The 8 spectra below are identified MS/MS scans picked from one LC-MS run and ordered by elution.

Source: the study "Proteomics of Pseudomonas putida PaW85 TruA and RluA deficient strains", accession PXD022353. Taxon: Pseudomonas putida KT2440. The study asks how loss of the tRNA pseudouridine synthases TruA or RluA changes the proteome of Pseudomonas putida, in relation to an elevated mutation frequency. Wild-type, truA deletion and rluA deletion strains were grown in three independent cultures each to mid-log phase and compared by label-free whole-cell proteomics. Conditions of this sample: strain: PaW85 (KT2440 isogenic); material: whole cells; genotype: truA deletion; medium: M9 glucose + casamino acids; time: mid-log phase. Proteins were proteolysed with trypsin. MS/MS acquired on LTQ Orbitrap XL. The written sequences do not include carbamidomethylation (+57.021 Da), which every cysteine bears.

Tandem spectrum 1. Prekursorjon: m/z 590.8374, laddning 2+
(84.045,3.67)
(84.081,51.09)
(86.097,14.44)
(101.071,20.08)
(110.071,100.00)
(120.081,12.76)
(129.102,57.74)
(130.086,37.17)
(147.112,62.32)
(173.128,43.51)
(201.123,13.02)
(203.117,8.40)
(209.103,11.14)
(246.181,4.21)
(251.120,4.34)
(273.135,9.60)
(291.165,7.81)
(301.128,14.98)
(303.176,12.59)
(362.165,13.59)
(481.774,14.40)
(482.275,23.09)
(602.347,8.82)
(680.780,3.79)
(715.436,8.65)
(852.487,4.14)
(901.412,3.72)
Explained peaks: 147.112: y1 +K, 246.181: y2 +V, 602.347: y6, 715.436: y7 +L, 852.487: y8 +H, 201.123: b2 +TV, 129.102: y1-H2O, 130.086: y1-NH3, 481.774: y9-H2O++, 173.128: a2, 84.045: Imm-E-H2O, 84.081: Imm-K-NH3, 86.097: Imm-L/I, 101.071: Imm-Q, 110.071: Imm-H
Candidate: TVQHLEGGIVK, 0.99
Monoisotopic mass: 1179.6612 Da
Mass error: -0.8 ppm
Organism: Pseudomonas putida

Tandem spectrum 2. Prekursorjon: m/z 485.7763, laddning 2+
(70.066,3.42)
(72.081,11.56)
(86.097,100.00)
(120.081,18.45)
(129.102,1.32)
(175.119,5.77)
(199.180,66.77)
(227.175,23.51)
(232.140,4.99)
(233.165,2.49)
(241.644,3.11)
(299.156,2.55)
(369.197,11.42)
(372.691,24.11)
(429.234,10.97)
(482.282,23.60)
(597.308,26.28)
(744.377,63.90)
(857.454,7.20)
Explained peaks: 175.119: y1 +R, 232.140: y2 +G, 369.197: y3 +H, 482.282: y4 +L, 241.644: y4++, 597.308: y5 +D, 299.156: y5++, 744.377: y6 +F, 372.691: y6++, 857.454: y7 +L, 429.234: y7++, 227.175: b2 +LL, 199.180: a2, 86.097: Imm-L/I, 120.081: Imm-F
Candidate: LLFDLHGR, 0.99
Monoisotopic mass: 969.5396 Da
Mass error: -1.6 ppm
Organism: Pseudomonas putida

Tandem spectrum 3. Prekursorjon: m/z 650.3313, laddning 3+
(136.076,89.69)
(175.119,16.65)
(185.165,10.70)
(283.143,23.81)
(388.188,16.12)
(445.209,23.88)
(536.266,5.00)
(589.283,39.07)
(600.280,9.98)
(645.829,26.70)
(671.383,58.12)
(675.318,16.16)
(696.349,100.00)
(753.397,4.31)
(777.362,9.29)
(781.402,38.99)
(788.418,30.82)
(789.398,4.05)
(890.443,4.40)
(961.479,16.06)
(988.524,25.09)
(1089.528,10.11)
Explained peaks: 175.119: y1 +R, 890.443: y7, 589.283: y10++ +ASE, 645.829: y11++ +I, 696.349: y12++ +T, 781.402: y14++ +GL, 388.188: b3 +[Gln->pyro-Glu]-QLY, 445.209: b4 +G, 136.076: Imm-Y
Candidate: [Gln->pyro-Glu]-QLYGLTIASERPGHHMR, 0.90
Monoisotopic mass: 1947.9737 Da
Mass error: -0.9 ppm
Organism: Pseudomonas putida

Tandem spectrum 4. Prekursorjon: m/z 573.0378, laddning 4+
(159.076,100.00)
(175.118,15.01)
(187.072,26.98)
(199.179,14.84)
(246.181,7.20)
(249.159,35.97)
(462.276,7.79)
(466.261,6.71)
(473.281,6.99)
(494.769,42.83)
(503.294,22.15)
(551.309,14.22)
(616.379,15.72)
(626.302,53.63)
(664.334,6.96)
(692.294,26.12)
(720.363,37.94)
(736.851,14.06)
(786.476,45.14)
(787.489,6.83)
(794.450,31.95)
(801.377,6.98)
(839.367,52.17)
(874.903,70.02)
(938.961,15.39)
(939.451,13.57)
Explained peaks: 246.181: y2 +VK, 736.851: y13++, 801.377: y14++ +E, 874.903: y15++ +F, 938.961: y16++ +K, 626.302: y16+++, 187.072: b2 +DA, 159.076: a2
Candidate: DAIIKFEGCYHGHSDSLLVK, 0.90
Monoisotopic mass: 2288.1260 Da
Mass error: -1.7 ppm
Organism: Pseudomonas putida

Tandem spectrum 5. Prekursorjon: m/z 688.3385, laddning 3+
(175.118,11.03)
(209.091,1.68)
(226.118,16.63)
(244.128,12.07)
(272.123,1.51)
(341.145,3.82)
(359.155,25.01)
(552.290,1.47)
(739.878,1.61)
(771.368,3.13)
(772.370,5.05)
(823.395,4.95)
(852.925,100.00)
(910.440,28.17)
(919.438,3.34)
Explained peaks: 175.118: y1 +R, 823.395: y7, 739.878: y13++, 852.925: y15++ +PE, 910.440: y16++ +D, 244.128: b2 +DK, 359.155: b3 +D, 226.118: b2-H2O, 341.145: b3-H2O, 771.368: b14-H2O++
Candidate: DKDPETGRDLLSMTLTDR, 0.90
Monoisotopic mass: 2062.0001 Da
Mass error: -3.1 ppm
Organism: Pseudomonas putida

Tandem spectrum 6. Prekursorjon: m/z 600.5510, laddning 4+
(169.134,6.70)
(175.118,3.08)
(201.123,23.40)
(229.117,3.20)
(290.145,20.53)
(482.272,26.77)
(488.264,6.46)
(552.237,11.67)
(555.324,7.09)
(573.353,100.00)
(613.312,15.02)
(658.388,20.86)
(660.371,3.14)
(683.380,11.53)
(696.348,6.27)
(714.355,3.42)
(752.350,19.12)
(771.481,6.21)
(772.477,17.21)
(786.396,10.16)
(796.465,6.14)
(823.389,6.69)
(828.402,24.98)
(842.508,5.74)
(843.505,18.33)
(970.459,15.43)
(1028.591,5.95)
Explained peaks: 555.324: y5, 683.380: y6 +Q, 796.465: y7 +L, 786.396: y13++, 482.272: b4, 613.312: b5 +M, 714.355: b6 +T, 828.402: b7 +N, 201.123: y2-NH3, 175.118: b3-H2O++, 696.348: b6-H2O
Candidate: RPIDMTNPVDYDWLQSHIAK, 0.90
Monoisotopic mass: 2398.1740 Da
Mass error: +0.4 ppm
Organism: Pseudomonas putida

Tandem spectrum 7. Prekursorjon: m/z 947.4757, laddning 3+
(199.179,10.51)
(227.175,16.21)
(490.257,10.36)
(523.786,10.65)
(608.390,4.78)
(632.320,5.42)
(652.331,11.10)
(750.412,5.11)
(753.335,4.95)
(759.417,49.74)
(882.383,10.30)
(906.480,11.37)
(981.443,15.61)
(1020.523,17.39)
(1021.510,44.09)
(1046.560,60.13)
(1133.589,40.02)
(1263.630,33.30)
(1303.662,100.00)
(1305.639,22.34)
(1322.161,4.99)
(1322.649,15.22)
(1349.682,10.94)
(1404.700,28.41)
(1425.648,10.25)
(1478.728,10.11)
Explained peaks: 490.257: y4, 750.412: y6 +FI, 1046.560: y9 +PQA, 523.786: y9++, 1133.589: y10 +S, 1349.682: y12 +SE, 1478.728: y13 +E, 759.417: b7, 906.480: b8 +F, 1021.510: b9 +D, 1263.630: b11 +IE, 632.320: b11++
Candidate: RFAGIDVFDIEVESESPQAFIDTVR, 0.90
Monoisotopic mass: 2839.4028 Da
Mass error: +0.9 ppm
Organism: Pseudomonas putida

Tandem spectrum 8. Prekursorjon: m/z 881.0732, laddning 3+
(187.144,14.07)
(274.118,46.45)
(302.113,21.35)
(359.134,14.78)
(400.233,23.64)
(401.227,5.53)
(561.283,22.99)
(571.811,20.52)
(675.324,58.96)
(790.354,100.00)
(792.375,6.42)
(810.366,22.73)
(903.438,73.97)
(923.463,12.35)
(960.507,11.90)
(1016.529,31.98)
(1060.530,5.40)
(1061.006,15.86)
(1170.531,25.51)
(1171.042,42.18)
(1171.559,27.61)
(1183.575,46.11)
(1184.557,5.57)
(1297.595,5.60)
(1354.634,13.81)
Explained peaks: 561.283: y4, 675.324: y6 +GG, 790.354: y7 +D, 903.438: y8 +L, 1016.529: y9 +L, 302.113: b2 +DW, 359.134: b3 +G, 274.118: a2
Candidate: DWGYEVARDEFGAELLDGGPWMK, 0.90
Monoisotopic mass: 2640.1955 Da
Mass error: +0.9 ppm
Organism: Pseudomonas putida